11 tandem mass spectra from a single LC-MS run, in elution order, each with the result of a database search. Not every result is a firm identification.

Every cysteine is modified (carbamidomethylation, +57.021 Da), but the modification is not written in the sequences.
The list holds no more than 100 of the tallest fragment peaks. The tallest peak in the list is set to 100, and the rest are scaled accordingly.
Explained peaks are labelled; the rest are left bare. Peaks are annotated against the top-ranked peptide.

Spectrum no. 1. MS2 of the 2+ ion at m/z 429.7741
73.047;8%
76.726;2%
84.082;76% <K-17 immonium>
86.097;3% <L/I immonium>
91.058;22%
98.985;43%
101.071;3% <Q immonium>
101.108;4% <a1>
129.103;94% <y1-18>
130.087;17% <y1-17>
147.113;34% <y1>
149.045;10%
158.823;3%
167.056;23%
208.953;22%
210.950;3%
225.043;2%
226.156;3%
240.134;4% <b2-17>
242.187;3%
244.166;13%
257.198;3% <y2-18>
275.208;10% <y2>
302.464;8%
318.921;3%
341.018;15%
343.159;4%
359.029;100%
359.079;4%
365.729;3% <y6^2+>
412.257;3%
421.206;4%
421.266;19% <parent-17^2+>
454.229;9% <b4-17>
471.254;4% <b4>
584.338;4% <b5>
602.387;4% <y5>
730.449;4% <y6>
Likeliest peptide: KQDVIKK - 85%
Molecular formula: C38H71N11O11
Cleavages seen: 5 of 6
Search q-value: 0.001
Organism: Nasonia vitripennis
Measured neutral mass: 857.534 Da

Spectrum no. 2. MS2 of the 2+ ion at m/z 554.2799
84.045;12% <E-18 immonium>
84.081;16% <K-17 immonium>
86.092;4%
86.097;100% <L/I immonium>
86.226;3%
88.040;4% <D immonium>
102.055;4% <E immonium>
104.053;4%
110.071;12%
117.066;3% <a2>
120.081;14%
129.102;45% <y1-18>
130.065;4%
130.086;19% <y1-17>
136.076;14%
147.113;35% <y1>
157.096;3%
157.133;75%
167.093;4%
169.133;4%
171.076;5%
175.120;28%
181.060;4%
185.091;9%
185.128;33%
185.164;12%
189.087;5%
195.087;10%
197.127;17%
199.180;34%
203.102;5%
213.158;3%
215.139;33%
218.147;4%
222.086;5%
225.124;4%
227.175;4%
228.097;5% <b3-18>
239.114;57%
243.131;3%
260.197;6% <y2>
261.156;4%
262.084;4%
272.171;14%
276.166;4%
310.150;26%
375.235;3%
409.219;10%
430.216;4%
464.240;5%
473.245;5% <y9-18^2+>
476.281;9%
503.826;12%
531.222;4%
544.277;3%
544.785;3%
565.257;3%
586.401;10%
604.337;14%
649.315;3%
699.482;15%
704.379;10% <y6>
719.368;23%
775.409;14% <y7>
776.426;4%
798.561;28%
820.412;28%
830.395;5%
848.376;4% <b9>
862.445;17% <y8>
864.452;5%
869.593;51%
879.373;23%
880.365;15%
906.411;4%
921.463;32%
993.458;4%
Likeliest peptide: GSTSADETVIK - 80%
Measured neutral mass: 1106.545 Da
Likely also present: THAVIVALKR [z=2] - y1 175.120, b2 239.114, b3 310.150, b4 409.219, y5 586.401, y6 699.482, y8 869.593

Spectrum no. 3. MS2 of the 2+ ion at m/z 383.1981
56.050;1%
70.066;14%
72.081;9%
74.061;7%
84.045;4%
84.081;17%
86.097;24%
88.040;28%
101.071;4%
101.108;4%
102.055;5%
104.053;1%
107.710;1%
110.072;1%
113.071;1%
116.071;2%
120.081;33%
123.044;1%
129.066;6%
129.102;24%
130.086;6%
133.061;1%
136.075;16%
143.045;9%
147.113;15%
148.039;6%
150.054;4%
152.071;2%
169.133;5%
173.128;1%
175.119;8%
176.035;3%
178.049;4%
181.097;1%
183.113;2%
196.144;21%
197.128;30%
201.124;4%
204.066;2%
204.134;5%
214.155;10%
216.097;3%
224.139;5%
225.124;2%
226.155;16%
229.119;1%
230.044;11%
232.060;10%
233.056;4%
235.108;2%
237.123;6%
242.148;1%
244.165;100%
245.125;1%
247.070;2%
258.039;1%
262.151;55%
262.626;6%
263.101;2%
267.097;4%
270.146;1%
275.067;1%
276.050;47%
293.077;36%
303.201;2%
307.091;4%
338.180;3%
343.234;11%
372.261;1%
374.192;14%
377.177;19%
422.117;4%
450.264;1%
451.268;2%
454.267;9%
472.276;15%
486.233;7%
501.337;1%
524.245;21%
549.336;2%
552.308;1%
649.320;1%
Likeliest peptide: no confident match
Measured neutral mass: 764.382 Da

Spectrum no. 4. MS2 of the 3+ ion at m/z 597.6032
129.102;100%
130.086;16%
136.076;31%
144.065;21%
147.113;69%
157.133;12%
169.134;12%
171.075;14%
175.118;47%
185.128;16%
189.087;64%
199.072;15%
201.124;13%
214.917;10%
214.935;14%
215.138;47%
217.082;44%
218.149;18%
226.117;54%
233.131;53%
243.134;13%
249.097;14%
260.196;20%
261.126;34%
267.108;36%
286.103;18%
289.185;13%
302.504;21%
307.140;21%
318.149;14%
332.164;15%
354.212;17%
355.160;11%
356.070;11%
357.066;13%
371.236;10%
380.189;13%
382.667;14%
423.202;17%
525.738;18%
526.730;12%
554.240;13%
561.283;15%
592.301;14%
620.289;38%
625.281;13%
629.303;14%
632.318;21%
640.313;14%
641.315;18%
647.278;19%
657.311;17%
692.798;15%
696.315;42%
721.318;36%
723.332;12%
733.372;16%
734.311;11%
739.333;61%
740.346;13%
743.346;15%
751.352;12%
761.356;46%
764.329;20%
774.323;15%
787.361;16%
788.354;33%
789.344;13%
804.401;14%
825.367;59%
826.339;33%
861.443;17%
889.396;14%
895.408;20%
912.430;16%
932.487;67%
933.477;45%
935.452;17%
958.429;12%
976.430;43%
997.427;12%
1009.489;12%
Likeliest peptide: unknown
Measured neutral mass: 1789.788 Da

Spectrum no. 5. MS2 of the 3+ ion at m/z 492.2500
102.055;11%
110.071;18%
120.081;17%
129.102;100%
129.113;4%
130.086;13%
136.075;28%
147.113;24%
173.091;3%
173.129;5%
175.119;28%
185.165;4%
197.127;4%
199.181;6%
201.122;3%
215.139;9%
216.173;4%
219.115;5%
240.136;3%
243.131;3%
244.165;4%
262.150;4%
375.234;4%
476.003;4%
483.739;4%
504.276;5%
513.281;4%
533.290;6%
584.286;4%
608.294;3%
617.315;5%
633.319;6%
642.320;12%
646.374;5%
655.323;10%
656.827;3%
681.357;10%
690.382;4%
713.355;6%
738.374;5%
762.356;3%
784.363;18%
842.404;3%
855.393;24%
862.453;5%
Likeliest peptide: no peptide assigned
Measured neutral mass: 1473.728 Da

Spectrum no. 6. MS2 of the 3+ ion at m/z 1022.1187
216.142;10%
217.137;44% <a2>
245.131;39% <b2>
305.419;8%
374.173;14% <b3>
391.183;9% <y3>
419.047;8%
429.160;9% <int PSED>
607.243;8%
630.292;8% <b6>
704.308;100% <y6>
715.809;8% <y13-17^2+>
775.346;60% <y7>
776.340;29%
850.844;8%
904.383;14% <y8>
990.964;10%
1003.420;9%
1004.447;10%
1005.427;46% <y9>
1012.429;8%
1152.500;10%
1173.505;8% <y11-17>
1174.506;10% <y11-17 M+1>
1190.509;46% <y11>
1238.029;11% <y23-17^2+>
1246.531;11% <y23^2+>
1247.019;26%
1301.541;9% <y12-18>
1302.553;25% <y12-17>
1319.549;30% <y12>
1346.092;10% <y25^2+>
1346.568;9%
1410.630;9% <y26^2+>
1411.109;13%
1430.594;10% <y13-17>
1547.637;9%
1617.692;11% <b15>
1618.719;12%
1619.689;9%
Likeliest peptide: LMEAQGISSTHEDFAQEGQTEAPSEDEK - 90%
Molecular formula: C126H194N34O53S
Cleavages seen: 12 of 27
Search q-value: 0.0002
Organism: Nasonia vitripennis
Measured neutral mass: 3063.334 Da

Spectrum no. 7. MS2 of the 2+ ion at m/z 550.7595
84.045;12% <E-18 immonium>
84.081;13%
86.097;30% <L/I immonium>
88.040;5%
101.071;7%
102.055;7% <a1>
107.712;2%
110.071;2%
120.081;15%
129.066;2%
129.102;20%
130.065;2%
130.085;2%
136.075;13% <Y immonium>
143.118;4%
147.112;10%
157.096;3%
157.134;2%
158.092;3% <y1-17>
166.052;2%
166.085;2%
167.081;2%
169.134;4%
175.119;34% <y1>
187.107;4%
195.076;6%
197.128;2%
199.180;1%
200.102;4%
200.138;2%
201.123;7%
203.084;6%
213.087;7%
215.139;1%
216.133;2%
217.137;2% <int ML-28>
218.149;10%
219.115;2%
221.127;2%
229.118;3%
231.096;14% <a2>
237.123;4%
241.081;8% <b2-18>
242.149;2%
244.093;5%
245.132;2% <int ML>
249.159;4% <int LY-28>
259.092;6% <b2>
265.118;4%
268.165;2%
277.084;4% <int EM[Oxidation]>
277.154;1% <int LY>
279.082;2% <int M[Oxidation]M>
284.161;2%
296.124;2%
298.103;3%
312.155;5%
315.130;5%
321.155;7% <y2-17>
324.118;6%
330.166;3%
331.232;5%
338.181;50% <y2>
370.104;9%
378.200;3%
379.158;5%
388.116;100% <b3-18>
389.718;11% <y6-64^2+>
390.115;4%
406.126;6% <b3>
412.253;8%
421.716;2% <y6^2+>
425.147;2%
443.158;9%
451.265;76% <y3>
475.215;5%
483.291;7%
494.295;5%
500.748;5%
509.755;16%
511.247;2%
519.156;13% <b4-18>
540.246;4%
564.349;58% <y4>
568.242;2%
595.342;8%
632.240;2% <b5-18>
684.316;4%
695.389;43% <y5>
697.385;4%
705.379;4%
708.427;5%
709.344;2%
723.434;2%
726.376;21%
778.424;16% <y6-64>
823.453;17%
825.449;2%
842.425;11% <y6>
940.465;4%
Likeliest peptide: EEM[Oxidation]MLLYR - 99%
Molecular formula: C47H77N11O15S2
Cleavages seen: 6 of 7
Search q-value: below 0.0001
Measured neutral mass: 1099.504 Da
Likely also present: KSPVAQDVDLTYIAK [z=3] - y1 147.112, b2 216.133, y2 218.149, y3 331.232, b4 412.253, b5 483.291, y4 494.295, y5 595.342, y6 708.427, b7 726.376, y7 823.453, b8 825.449

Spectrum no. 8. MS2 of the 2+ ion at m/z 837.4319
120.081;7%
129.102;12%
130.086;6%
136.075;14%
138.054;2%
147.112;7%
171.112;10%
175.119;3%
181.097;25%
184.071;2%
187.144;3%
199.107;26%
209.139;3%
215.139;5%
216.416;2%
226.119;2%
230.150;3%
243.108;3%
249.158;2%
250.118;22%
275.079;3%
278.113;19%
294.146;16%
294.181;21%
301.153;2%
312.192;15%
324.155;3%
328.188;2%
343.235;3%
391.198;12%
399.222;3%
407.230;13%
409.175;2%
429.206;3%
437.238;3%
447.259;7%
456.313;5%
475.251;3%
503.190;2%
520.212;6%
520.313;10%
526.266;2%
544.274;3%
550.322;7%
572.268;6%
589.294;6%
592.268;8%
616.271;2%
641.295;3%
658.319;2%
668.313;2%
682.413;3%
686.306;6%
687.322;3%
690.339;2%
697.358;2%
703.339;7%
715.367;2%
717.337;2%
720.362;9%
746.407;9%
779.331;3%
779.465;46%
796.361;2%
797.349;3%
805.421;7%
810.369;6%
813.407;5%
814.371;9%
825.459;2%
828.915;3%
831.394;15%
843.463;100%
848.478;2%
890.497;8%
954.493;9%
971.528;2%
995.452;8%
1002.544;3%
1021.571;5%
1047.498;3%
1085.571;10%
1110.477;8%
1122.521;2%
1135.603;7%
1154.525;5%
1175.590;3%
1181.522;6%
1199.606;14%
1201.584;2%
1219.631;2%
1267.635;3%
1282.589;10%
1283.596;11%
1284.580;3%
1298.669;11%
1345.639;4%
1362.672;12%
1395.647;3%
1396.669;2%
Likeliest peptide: unknown
Measured neutral mass: 1672.849 Da

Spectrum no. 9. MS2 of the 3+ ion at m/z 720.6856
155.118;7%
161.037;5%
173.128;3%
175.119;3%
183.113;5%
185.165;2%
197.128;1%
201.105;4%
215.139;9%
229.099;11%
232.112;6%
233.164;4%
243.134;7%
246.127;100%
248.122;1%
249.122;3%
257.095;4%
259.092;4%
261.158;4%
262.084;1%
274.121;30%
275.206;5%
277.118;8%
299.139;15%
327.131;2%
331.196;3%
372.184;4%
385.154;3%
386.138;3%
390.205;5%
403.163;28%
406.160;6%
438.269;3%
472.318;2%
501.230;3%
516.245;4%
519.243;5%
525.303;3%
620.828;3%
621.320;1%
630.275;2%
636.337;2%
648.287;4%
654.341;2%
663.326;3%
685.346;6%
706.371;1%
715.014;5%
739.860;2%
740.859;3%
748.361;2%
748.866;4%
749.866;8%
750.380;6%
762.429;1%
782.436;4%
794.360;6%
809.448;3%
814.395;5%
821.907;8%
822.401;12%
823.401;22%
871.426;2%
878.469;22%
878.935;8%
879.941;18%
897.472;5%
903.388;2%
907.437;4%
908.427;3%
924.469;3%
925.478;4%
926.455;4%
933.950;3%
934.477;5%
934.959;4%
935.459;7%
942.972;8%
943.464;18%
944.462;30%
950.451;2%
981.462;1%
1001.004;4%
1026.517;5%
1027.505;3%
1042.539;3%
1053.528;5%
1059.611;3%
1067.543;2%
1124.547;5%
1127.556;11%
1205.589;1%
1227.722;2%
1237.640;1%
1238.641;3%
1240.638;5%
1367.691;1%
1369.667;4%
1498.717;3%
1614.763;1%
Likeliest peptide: unidentified
Measured neutral mass: 2159.035 Da
Several fragments fit a peptide of similar m/z: CLELFEELTEDKESYKK [z=3] - b2 274.121, y2 275.206, b3 403.163, y3 438.269, b4 516.245, y4 525.303, y5 654.341, y6 782.436, y7 897.472, y8 1026.517, y9 1127.556, y10 1240.638

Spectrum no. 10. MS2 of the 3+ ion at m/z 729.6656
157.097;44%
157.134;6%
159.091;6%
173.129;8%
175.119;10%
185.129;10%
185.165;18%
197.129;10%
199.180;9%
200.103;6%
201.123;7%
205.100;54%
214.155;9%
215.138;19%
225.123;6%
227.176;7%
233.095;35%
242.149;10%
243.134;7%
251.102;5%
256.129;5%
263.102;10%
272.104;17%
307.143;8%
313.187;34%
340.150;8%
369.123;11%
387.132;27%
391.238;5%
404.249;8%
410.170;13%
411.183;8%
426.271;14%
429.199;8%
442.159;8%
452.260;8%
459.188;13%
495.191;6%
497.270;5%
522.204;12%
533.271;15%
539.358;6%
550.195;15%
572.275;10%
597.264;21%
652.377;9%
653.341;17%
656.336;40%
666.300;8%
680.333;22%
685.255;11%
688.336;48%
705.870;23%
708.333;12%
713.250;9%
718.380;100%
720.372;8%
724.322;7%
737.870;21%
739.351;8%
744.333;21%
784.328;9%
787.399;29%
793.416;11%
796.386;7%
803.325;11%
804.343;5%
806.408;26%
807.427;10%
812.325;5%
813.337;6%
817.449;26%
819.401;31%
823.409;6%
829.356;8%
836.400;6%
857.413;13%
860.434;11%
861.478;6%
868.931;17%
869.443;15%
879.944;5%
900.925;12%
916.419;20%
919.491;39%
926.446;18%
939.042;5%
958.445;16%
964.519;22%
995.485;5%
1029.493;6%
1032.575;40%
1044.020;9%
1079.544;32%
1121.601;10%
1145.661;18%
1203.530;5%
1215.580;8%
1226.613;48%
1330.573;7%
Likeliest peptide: unassigned
Measured neutral mass: 2185.975 Da

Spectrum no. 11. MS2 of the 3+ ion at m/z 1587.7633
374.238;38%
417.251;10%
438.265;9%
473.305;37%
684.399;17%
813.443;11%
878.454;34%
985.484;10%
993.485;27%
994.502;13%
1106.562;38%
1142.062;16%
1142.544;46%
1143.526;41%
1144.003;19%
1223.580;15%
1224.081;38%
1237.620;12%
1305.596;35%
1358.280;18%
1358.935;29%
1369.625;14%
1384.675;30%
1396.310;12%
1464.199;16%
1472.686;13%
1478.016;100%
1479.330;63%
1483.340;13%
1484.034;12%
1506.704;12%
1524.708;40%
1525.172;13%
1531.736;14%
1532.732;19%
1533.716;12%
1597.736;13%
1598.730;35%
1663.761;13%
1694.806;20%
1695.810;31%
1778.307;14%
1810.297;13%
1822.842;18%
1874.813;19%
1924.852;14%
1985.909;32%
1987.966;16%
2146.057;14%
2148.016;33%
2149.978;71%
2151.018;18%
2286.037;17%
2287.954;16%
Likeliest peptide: unidentified
Measured neutral mass: 4760.268 Da

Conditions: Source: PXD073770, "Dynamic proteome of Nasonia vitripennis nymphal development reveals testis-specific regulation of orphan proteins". Sample organism: Nasonia vitripennis. The digesting enzyme was trypsin. Data acquired on Q Exactive HF.